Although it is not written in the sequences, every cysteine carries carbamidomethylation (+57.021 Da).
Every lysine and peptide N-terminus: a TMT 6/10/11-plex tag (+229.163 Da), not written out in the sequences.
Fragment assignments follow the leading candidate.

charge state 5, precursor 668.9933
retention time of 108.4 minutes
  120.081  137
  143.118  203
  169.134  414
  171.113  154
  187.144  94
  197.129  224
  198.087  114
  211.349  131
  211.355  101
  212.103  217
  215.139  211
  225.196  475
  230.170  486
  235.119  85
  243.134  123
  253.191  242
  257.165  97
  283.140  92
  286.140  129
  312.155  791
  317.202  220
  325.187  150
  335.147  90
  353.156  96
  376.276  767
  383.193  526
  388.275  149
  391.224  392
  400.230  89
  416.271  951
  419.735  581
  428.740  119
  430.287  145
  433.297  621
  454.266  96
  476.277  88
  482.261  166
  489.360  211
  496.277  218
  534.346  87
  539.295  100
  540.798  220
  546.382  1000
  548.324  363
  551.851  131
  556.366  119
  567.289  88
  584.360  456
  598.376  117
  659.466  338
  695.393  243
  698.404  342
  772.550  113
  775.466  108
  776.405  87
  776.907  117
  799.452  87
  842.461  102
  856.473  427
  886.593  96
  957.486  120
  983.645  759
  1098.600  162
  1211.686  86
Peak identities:
y1	376.276
y2	489.360
y3	546.382
y4	659.466
y5	772.550
y6	886.593
y7	983.645
y12²⁺	775.466
b1	317.202
b2	416.271
b4	584.360
b5	698.404
b6	799.452
b7	856.473
b9	1098.600
b10	1211.686
a2	388.275
a4	556.366
int. PAN	283.140
int. VDA	286.140
int. PVD	312.155
int. PNI	325.187
int. SQH-H2O	335.147
int. SQH	353.156
int. PVDA	383.193
int. PVDAV	482.261
tag ion	230.170
Interpretation: SVPANTGLELPVDAVVTLSQHPNIIGLK
Reliability: 99%
Mods: only the fixed ones; Precursor error: +3.9 ppm; Bond coverage: 16 of 27; Neutral mass: 3339.930 Da; Peptide ends: one end was not made by the enzyme; Residues the ladder does not order: P3-A4, L8-E9, P11-V16, T17-H21

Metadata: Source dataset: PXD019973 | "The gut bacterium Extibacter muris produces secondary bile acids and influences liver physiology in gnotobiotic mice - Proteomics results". The biological material was derived from Mus musculus. Experimental condition: material: liver. Protease for the digest: trypsin. Spectrometer: Q Exactive HF.